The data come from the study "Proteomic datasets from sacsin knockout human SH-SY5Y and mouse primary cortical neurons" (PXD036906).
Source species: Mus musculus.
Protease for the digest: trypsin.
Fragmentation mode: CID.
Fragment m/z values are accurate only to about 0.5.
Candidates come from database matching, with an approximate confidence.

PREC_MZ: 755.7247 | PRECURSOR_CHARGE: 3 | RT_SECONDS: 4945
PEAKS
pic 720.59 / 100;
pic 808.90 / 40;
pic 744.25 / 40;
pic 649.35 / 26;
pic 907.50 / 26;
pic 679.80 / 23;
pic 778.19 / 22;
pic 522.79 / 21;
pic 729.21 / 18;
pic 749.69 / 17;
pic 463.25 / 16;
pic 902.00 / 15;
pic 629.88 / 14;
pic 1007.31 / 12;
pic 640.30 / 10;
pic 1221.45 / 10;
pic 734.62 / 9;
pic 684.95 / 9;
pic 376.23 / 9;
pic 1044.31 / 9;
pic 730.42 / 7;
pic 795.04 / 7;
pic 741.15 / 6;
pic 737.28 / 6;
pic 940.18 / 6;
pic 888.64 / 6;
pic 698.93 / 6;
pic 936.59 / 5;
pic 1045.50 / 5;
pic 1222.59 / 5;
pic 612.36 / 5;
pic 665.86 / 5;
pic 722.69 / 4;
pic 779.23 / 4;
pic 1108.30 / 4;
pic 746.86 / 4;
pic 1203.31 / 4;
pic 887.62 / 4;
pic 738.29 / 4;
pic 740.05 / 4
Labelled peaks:
376.23 y1+
463.25 y2+
649.35 y3+
778.19 y4+
907.50 y5+
1044.31 y6+
522.79 y6++
629.88 y8++
729.21 b4+
1007.31 b6+
1108.30 b7+
1221.45 b8+
679.80 b9++
744.25 b10++
808.90 b11++
902.00 b12++
749.69 parent-H2O+++
779.23 y4+ isotope
1045.50 y6+ isotope
1222.59 b8+ isotope
Proposed peptide: (+229.16)-DVWVYDTLHEEWSK(+229.16) (very high)
Modifications: a TMT 6/10/11-plex tag on the N-terminus and a TMT 6/10/11-plex tag on K14 | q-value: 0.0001 | Order not fixed by the main ion series: D1-V4, Y5-D6